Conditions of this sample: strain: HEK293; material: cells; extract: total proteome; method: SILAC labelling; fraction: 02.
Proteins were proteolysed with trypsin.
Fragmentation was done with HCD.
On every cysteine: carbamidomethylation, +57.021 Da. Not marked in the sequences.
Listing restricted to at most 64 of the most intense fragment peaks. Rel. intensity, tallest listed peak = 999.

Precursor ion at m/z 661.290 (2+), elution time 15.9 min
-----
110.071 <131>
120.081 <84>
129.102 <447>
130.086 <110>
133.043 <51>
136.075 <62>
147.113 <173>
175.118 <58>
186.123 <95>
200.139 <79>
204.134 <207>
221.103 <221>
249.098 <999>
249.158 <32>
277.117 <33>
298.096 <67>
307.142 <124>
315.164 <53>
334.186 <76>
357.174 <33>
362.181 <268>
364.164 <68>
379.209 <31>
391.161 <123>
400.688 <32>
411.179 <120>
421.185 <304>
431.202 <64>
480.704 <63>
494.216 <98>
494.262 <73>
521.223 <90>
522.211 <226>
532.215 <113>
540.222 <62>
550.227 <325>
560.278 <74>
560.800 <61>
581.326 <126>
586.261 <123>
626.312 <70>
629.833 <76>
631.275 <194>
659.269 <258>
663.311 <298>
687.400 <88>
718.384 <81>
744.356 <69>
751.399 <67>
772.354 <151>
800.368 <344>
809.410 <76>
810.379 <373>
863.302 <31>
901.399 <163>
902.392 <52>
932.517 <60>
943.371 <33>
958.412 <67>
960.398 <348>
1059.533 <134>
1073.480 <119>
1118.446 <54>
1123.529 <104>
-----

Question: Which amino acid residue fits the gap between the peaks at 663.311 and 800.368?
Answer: The two peaks differ by 137.057; this matches histidine (H), residue mass 137.059.

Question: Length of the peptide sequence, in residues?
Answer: Residue count: 11.

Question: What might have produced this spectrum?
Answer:
* [Gln->pyro-Glu]-QHICHIEGCGK, probability 0.99

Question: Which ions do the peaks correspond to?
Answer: {"y1": 147.113, "y2": 204.134, "y3": 364.164, "y4": 421.185, "y5": 550.227, "y6": 663.311, "y7": 800.368, "y7 2+": 400.688, "y8": 960.398, "y8 2+": 480.704, "y9": 1073.480, "b2": 249.098, "b3": 362.181, "b4": 522.211, "b5": 659.269, "b6": 772.354, "b7": 901.399, "b8": 958.412, "b9": 1118.446, "y1-H2O": 129.102, "y1-NH3": 130.086, "y2-H2O": 186.123, "y5-H2O": 532.215, "y8-NH3": 943.371, "a2": 221.103, "a3": 334.186, "a4": 494.216, "a5": 631.275, "a6": 744.356, "int CH": 298.096, "int HIC": 411.179, "int CHIE": 540.222, "imm. H": 110.071, "imm. C(cam)": 133.043}

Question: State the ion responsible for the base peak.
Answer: Peak m/z 249.098 -> b2: the first 2 residues (QH), charge 1+.

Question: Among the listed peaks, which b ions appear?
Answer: b2, b3, b4, b5, b6, b7, b8 and b9.

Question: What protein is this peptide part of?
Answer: Transcription factor Sp4 (SP4, Q02446), residues 646 to 656.